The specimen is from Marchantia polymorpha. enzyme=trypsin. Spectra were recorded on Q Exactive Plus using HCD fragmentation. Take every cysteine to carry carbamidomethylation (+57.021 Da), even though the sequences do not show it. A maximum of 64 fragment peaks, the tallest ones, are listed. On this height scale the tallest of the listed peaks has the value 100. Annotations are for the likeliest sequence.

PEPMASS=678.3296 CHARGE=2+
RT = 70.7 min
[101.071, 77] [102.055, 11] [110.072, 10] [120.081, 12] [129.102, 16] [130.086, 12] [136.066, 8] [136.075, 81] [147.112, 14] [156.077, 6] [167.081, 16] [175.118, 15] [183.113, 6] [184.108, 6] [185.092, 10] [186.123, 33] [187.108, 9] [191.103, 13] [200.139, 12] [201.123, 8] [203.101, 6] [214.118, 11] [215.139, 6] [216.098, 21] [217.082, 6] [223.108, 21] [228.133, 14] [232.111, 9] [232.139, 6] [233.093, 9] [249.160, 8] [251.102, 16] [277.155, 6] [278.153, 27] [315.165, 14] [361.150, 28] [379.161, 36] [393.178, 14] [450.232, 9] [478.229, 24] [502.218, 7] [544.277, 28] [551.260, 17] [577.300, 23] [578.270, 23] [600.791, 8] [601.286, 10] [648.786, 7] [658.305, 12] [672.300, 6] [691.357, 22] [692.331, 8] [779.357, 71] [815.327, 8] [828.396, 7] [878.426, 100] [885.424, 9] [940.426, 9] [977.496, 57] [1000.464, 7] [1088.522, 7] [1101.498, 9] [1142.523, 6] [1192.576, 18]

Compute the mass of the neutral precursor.
Using (m/z − 1.00728) × 2, the mass is 1354.645 Da.

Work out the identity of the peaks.
m/z 147.11: y1+
m/z 278.15: y2+
m/z 393.18: y3+
m/z 692.33: y6+
m/z 878.43: y8+
m/z 977.50: y9+
m/z 1192.58: y11+
m/z 251.10: b2+
m/z 379.16: b3+
m/z 478.23: b4+
m/z 577.30: b5+
m/z 779.36: b7+
m/z 129.10: y1-H2O+
m/z 130.09: y1-NH3+
m/z 1088.52: y10-NH3+
m/z 544.28: y10-H2O++
m/z 233.09: b2-H2O+
m/z 361.15: b3-H2O+
m/z 223.11: a2+
m/z 450.23: a4+
m/z 187.11: int. VS
m/z 200.14: int. QV-CO
m/z 216.10: int. SQ
m/z 228.13: int. QV
m/z 315.17: int. SQV
m/z 101.07: imm. Q
m/z 136.08: imm. Y

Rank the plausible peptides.
- YSQVVSN[Deamidated]ALDMK [0.99]

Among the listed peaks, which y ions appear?
y1, y2, y3, y6, y8, y9 and y11.